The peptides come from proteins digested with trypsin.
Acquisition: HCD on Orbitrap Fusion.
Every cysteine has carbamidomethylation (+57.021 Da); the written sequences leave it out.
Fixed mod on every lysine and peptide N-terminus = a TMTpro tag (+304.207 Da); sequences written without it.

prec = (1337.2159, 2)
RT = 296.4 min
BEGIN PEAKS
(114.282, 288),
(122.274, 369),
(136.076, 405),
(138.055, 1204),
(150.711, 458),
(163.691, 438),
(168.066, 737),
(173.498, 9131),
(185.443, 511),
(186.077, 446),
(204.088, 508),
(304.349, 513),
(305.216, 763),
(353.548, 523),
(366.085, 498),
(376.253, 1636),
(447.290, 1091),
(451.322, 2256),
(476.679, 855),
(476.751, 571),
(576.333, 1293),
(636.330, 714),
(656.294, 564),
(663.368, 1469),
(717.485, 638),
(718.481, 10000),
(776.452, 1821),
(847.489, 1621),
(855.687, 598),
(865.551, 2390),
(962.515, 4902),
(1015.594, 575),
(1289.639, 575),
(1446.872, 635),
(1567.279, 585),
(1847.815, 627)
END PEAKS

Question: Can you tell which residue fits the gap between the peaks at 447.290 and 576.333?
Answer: The separation is 129.043, consistent with glutamate (E) at residue mass 129.043.

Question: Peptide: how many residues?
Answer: A total of 19 residues.

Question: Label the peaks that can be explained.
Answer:
- 136.076: imm Y
- 305.216: whole tag
- 376.253: b1
- 447.290: b2
- 451.322: y1
- 576.333: b3
- 663.368: b4
- 718.481: y4
- 776.452: b5
- 847.489: b6
- 865.551: y5
- 962.515: b7

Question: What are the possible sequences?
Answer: AAESLADPTEYENLFPGLK
Certainty: very strong, 99%
Also possible: none close